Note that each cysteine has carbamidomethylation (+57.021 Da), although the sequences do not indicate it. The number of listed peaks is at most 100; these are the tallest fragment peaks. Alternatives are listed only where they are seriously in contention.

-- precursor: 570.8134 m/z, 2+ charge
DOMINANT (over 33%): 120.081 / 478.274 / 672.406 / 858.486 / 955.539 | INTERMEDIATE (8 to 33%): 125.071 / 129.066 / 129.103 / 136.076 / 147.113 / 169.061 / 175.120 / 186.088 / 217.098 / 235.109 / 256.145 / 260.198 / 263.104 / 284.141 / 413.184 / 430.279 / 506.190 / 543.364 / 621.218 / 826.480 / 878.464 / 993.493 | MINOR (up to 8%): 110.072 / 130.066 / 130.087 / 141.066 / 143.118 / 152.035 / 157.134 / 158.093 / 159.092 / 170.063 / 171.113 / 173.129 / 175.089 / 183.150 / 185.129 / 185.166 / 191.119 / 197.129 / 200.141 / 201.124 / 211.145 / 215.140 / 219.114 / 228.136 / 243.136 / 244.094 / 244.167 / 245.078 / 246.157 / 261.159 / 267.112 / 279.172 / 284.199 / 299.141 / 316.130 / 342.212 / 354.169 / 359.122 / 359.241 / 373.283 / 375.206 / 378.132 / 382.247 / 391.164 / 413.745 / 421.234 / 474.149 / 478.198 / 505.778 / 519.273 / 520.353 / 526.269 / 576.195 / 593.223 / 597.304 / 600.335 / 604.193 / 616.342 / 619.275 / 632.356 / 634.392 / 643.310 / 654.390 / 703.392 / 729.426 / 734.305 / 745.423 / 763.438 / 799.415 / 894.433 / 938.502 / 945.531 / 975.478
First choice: GQPWELALAR
Conf.: confident, 99%
PTMs: none
Formula: C52H81N15O14
Monoisotopic mass: 1139.6087 Da
Explained intensity: 41%
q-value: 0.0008
Protein match: Apolipoprotein E (APOE, Q7M2U7)
Residues: 53-62
Taxon: Zalophus californianus
Cleavage: one end was not made by the enzyme
Order not shown by the fragments: G1-Q2
Assignments:
955.539	y8
672.406	y6
858.486	y7
478.274	y8^2
543.364	y5
186.088	b2
169.061	b2-17
430.279	y4
175.120	y1
413.184	int(PWE)
159.092	imm. W
359.241	y3
246.157	y2
158.093	a2
597.304	int(PWELA)
526.269	int(PWEL)
421.234	y7-17^2
342.212	y3-17
654.390	y6-18
170.063	b2-17 iso1

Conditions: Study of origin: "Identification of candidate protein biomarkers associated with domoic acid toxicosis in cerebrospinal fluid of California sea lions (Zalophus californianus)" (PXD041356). Source organism: Zalophus californianus. Sample conditions: material: cerebrospinal fluid; setting: stranded animals in rehabilitation, collected post-mortem. Protease: trypsin. The mass spectrometer used for acquisition was Orbitrap Fusion Lumos.